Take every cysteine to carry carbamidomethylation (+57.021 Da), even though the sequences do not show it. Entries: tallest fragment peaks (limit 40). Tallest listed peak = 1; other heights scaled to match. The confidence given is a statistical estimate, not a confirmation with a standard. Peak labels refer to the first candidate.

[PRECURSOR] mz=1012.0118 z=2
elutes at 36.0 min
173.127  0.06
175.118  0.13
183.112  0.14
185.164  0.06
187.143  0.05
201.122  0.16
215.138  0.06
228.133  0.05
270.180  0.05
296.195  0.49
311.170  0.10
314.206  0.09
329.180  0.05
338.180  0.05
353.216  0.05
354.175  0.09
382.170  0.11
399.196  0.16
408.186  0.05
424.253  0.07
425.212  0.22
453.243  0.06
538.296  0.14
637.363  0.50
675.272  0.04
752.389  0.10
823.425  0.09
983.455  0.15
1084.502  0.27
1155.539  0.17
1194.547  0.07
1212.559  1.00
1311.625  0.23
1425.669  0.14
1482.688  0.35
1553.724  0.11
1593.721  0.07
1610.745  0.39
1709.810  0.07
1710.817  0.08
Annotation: 175.12 is y(1) +R; 338.18 is y(2) +Y; 425.21 is y(3) +S; 538.30 is y(4) +I; 637.36 is y(5) +V; 752.39 is y(6) +D; 823.43 is y(7) +A; 983.46 is y(8) +C; 1084.50 is y(9) +T; 1155.54 is y(10) +A; 1212.56 is y(11) +G; 1311.63 is y(12) +V; 1425.67 is y(13) +N; 1482.69 is y(14) +G; 1553.72 is y(15) +A; 1610.75 is y(16) +G; 1709.81 is y(17) +V; 201.12 is b(2) +VT; 314.21 is b(3) +I; 408.19 is y(3)-NH3; 1194.55 is y(11)-H2O; 1593.72 is y(16)-NH3; 183.11 is b(2)-H2O; 296.20 is b(3)-H2O; 173.13 is a(2); 187.14 is internal-TI-CO; 215.14 is internal-TI; 228.13 is internal-VGA; 270.18 is internal-IVG; 329.18 is internal-VGAT; 1710.82 is y(17) M+1
Hits: {"VTIVGAGNVGATCADVISYR": "firm"}
Modifications: only the fixed ones
Calculated mass: 2022.0204 Da
Precursor mass error: -5.6 ppm
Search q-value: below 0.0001
Protein's organism: Flavobacterium johnsoniae
Neutral mass: 2022.009 Da

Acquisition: The sample material stems from Flavobacterium johnsoniae UW101. Recorded for this sample: strain: UW101; material: soluble fraction; extract: SDS-PAGE gel bands, trypsin digest. Proteolytic enzyme: trypsin. Data acquired on Orbitrap Fusion Lumos.